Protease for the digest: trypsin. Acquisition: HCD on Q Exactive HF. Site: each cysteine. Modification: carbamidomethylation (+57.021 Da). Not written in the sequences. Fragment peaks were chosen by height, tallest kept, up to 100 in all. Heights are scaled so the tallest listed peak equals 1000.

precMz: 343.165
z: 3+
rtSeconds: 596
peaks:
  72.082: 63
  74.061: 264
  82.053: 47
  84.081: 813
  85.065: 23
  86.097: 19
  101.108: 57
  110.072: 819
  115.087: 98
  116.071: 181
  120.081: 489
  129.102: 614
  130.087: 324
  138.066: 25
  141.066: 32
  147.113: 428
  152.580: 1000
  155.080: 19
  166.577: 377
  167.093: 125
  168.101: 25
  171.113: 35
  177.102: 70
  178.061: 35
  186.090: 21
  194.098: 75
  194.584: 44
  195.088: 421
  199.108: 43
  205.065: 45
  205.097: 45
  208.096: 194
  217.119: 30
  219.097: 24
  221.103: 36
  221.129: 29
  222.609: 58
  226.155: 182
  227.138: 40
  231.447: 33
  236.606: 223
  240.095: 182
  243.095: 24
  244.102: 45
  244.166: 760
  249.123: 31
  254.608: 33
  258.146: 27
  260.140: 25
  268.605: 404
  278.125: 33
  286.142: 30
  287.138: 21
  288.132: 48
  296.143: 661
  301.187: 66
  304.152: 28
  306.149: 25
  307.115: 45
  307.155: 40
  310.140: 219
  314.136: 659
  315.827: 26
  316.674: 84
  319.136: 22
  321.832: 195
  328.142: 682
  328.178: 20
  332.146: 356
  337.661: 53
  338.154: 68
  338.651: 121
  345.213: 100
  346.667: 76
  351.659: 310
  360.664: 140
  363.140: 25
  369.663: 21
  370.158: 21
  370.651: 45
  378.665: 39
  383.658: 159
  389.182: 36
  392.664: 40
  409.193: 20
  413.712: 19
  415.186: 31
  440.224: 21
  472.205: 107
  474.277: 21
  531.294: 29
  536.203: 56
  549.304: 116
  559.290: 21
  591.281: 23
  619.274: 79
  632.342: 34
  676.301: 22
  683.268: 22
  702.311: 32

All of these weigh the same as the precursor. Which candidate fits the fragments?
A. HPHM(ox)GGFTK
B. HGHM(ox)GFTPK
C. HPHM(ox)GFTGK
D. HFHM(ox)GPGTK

(B)
Matched b and y ions: 2 for A, 13 for B, 2 for C and 2 for D.

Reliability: confident
Interpreted peaks: 74.061 (y1^2+), 84.081 (K-NH3 immonium), 101.108 (K immonium), 110.072 (H immonium), 120.081 (F immonium), 129.102 (y1-H2O), 130.087 (y1-NH3), 147.113 (y1), 166.577 (b3^2+), 167.093 (a2), 171.113 (internal-TP-CO), 177.102 (internal-GF-CO), 195.088 (b2), 199.108 (internal-TP), 205.065 (internal-M(ox)G), 205.097 (internal-GF), 221.129 (internal-FT-CO), 226.155 (y2-H2O), 227.138 (y2-NH3), 240.095 (b4^2+), 244.166 (y2), 249.123 (internal-FT), 268.605 (b5^2+), 304.152 (a3), 314.136 (b3-H2O), 321.832 (parent-CH4SO^3+), 332.146 (b3), 345.213 (y3), 383.658 (b7-H2O^2+), 392.664 (b7^2+), 415.186 (b4-CH4SO), 472.205 (b5-CH4SO), 531.294 (y5-H2O), 536.203 (b5), 549.304 (y5), 619.274 (b6-CH4SO), 632.342 (y6-CH4SO), 683.268 (b6)